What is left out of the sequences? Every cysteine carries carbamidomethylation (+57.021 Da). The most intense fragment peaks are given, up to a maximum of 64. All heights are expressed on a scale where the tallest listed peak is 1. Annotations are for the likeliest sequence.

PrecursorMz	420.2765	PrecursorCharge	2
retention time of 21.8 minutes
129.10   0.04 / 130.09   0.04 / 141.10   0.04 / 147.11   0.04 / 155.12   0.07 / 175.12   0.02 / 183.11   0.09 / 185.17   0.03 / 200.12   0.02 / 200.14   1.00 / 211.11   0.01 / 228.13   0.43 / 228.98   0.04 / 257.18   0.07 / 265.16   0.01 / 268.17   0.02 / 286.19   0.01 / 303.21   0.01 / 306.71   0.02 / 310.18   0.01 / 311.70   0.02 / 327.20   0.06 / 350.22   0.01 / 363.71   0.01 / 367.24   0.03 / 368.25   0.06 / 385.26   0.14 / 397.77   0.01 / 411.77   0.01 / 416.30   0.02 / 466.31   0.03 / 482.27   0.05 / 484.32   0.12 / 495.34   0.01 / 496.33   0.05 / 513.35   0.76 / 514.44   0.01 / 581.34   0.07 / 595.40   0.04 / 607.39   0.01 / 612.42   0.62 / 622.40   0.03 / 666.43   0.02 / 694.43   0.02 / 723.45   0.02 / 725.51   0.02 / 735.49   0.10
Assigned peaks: y(1)-H2O at 129.10, y(1)-NH3 at 130.09, y(1) at 147.11, a(2) at 200.14, b(2)-NH3 at 211.11, b(2) at 228.13, y(4)^2 at 257.18, y(2)-NH3 at 286.19, y(2) at 303.21, y(5)^2 at 306.71, b(3)-NH3 at 310.18, b(3) at 327.20, int PLR at 367.24, parent-NH3^2 at 411.77, y(3) at 416.30, int VPLR at 466.31, y(4)-H2O at 495.34, y(4)-NH3 at 496.33, y(4) at 513.35, y(5)-NH3 at 595.40, y(5) at 612.42, y(6) at 725.51
Matches:
1. NIVPLRK - 0.99
PTMs: none
Share of listed intensity explained: 76%
Stretches of unproven order: none

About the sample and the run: Conditions of this sample: organism: Metallosphaera javensis and Candidatus Micrarchaeota ARM-1; material: whole cells; treatment: co-culture with symbiont ARM-1. Protease used: trypsin. MS instrument: Orbitrap Exploris 480 | fragmentation: HCD.